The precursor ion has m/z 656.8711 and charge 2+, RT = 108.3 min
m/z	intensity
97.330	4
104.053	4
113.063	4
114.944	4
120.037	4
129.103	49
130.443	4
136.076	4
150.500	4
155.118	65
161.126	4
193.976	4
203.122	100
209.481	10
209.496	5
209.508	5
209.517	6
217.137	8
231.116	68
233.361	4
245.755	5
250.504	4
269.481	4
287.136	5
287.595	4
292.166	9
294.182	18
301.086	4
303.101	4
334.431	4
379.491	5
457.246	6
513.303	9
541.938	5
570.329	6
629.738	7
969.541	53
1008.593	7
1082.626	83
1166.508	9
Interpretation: VMLGTQLLYKF - 0.99
Monoisotopic mass: 1311.7261 Da
Mass error: +1.2 ppm
Bond coverage: 5 of 10
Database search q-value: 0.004
Precursor neutral mass: 1311.728 Da
Fragment annotation: 104.053 imm(M), 136.076 imm(Y), 203.122 a2+, 231.116 b2+, 287.136 int. GTQ, 292.166 int. YK, 294.182 y2+, 457.246 y3+, 570.329 y4+, 969.541 y8+, 1082.626 y9+

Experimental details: Taxon: Homo sapiens. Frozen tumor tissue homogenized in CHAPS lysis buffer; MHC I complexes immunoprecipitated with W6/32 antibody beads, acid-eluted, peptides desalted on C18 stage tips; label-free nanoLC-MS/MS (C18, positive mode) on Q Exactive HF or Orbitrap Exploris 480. Experimental condition: material: lung tumor tissue; clinical group: non-small cell lung carcinoma; extract: MHC class I immunoprecipitation (W6/32), eluted peptides. Note that the peptides were measured with no protease digestion.